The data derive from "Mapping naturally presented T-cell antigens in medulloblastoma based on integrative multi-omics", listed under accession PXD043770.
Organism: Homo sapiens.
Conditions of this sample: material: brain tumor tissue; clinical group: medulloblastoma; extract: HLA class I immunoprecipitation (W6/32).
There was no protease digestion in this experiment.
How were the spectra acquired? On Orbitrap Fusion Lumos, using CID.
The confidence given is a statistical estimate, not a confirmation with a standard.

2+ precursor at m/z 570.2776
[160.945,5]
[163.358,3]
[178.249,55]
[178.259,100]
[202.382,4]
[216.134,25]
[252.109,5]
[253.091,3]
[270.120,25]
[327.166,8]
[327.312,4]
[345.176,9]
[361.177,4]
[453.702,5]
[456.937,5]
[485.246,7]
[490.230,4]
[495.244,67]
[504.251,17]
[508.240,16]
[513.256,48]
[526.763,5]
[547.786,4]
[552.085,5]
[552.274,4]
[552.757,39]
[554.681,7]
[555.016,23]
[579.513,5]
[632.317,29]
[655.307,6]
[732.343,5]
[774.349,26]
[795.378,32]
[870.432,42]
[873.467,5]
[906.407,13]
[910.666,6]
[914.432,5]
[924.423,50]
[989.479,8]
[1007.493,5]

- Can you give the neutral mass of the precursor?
  Applying (m/z − 1.00728) × 2 yields 1138.541 Da.

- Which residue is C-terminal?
  Asparagine, written N.

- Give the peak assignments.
  216.134 (b2), 252.109 (y2-H2O), 253.091 (y2-NH3), 270.120 (y2), 327.166 (b3-H2O), 345.176 (b3), 453.702 (y7-H2O²⁺), 485.246 (y4), 490.230 (b4-H2O), 495.244 (b8-H2O²⁺), 504.251 (b8²⁺), 508.240 (b4), 526.763 (y8²⁺), 632.317 (y5), 655.307 (b5), 795.378 (y6), 870.432 (b7), 906.407 (y7-H2O), 924.423 (y7), 989.479 (b8-H2O), 1007.493 (b8)

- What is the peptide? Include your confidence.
  SKEYFSKHN
Confidence: very high, 99%

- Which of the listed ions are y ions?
  y2, y4, y5, y6, y7 and y8.

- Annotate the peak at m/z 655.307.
  What appears at m/z 655.307 is b5, namely the first 5 residues (SKEYF), charge 1+.

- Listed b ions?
  b2, b3, b4, b5, b7 and b8.